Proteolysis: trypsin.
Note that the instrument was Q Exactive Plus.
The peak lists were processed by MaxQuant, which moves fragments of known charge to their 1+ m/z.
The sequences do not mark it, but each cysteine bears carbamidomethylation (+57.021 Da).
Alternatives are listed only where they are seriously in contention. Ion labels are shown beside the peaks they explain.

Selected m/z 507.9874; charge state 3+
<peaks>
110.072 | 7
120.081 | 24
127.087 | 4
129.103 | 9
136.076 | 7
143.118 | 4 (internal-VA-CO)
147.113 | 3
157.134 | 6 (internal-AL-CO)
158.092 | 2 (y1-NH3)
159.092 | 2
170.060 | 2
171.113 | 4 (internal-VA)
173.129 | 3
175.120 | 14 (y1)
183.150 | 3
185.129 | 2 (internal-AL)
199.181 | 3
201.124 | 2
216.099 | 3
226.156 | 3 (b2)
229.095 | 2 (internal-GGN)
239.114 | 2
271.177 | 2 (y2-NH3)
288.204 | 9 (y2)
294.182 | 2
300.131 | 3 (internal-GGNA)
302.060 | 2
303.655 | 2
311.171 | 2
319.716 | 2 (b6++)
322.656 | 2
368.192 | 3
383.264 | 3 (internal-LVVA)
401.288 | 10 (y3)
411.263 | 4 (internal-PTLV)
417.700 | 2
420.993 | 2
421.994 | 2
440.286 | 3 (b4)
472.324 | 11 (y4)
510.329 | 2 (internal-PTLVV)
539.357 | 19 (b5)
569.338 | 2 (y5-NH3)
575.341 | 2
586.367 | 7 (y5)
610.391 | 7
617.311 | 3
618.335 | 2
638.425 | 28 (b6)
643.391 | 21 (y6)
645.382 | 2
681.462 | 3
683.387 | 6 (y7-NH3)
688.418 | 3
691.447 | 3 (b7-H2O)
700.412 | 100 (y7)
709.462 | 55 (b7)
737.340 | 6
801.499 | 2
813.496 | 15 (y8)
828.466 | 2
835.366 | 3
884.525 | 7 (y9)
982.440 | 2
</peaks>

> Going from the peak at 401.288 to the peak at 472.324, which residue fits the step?
Gap: 71.036 | Match: alanine (A) | Residue mass: 71.037

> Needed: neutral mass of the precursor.
Neutral mass: 1520.940 Da; formula: (m/z − 1.00728) × 3.

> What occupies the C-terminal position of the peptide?
Arginine, i.e. R.

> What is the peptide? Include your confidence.
KPTLVVALGGNALLR (99%)

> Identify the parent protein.
Carbamate kinase (arcC, A0AB37VJH9), residues 4 to 18.

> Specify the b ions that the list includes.
b2, b4, b5, b6 and b7.